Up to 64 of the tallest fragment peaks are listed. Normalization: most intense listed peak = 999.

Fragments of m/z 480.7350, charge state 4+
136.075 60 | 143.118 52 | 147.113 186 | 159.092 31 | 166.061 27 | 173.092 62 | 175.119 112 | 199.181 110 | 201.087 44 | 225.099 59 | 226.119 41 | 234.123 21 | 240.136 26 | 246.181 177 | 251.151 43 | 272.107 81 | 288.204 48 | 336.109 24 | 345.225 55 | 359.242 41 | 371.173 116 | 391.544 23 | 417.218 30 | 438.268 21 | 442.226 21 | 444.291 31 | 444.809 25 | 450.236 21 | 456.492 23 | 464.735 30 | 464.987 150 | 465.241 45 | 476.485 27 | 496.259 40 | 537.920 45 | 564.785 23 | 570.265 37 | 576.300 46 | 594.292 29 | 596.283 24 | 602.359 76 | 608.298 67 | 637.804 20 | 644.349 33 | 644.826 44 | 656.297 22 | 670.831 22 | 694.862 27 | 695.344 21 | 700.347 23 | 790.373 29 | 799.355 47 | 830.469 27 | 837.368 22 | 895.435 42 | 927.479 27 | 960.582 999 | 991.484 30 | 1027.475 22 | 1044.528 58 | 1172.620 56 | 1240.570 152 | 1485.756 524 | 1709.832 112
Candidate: MGM[Oxidation]VPTDKEDRPATEVK
Assignment confidence: low
Could also be: M[Oxidation]GMVPTDKEDRPATEVK - very low
The doubt is over which residue is modified.
From protein: Peptidyl-prolyl cis-trans isomerase (SMACR_01262, A0A8S8ZS96); Residues: 134-150
Marked peaks for the leading candidate:
136.075 60 = unassigned | 143.118 52 = unassigned | 147.113 186 = y(1) | 159.092 31 = unassigned | 166.061 27 = unassigned | 173.092 62 = unassigned | 175.119 112 = unassigned | 199.181 110 = unassigned | 201.087 44 = unassigned | 225.099 59 = unassigned | 226.119 41 = unassigned | 234.123 21 = unassigned | 240.136 26 = unassigned | 246.181 177 = y(2) | 251.151 43 = unassigned | 272.107 81 = b(3)-CH4SO | 288.204 48 = unassigned | 336.109 24 = b(3) | 345.225 55 = unassigned | 359.242 41 = unassigned | 371.173 116 = b(4)-CH4SO | 391.544 23 = y(10)+++ | 417.218 30 = unassigned | 438.268 21 = unassigned | 442.226 21 = internal PTDK | 444.291 31 = unassigned | 444.809 25 = unassigned | 450.236 21 = unassigned | 456.492 23 = unassigned | 464.735 30 = prec-CH4SO++++ | 464.987 150 = unassigned | 465.241 45 = unassigned | 476.485 27 = prec-NH3++++ | 496.259 40 = unassigned | 537.920 45 = unassigned | 564.785 23 = unassigned | 570.265 37 = unassigned | 576.300 46 = unassigned | 594.292 29 = unassigned | 596.283 24 = unassigned | 602.359 76 = unassigned | 608.298 67 = unassigned | 637.804 20 = unassigned | 644.349 33 = y(6) | 644.826 44 = unassigned | 656.297 22 = unassigned | 670.831 22 = unassigned | 694.862 27 = y(12)++ | 695.344 21 = unassigned | 700.347 23 = unassigned | 790.373 29 = unassigned | 799.355 47 = unassigned | 830.469 27 = unassigned | 837.368 22 = unassigned | 895.435 42 = unassigned | 927.479 27 = unassigned | 960.582 999 = unassigned | 991.484 30 = unassigned | 1027.475 22 = unassigned | 1044.528 58 = y(9) | 1172.620 56 = y(10) | 1240.570 152 = unassigned | 1485.756 524 = y(13) | 1709.832 112 = unassigned

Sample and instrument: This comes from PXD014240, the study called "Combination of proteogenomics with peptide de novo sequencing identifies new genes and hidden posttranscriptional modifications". The biological material was derived from Sordaria macrospora. Conditions of this sample: strain: R19027 (wild type); genotype: wild type; genome: PRJNA391581; material: mycelium; time: 7 days; medium: BMM liquid medium; method: trypsin digestion, pH 8. Digestion: trypsin.